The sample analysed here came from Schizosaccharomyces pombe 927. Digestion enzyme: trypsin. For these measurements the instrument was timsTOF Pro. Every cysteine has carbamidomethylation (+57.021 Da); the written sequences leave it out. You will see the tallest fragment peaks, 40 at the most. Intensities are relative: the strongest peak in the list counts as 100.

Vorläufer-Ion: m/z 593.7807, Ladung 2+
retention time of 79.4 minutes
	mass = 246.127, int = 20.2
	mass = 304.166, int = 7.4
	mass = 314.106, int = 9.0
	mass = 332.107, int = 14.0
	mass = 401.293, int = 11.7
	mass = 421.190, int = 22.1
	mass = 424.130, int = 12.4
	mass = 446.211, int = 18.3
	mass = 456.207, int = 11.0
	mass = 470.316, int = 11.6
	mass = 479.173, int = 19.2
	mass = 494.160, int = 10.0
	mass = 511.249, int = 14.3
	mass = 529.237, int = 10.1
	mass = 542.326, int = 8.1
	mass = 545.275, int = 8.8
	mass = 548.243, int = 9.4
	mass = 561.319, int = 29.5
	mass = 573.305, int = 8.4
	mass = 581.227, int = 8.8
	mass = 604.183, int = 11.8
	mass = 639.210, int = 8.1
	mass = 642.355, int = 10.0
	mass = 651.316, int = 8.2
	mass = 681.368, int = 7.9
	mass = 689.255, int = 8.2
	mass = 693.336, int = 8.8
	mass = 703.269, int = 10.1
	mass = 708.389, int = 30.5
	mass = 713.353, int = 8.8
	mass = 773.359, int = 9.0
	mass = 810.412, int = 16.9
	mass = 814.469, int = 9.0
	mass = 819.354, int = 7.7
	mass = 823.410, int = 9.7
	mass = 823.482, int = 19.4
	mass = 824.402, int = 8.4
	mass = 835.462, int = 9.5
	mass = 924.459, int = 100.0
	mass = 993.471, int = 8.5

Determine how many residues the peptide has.
9 amino acid residues.

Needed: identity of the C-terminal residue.
Arginine (R)

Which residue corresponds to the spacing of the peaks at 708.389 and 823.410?
The observed gap, 115.021, agrees with the residue mass of aspartate (D), 115.027.

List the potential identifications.
FDTDFCLLR
Confidence: 0.99

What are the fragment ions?
m/z 401.293: y3
m/z 561.319: y4
m/z 708.389: y5
m/z 823.410: y6
m/z 924.459: y7
m/z 479.173: b4
m/z 511.249: y8-18(2+)
m/z 332.107: internal-DTD
m/z 421.190: internal-FCL

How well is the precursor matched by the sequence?
A theoretical m/z of 593.7817 puts the error at -1.7 ppm.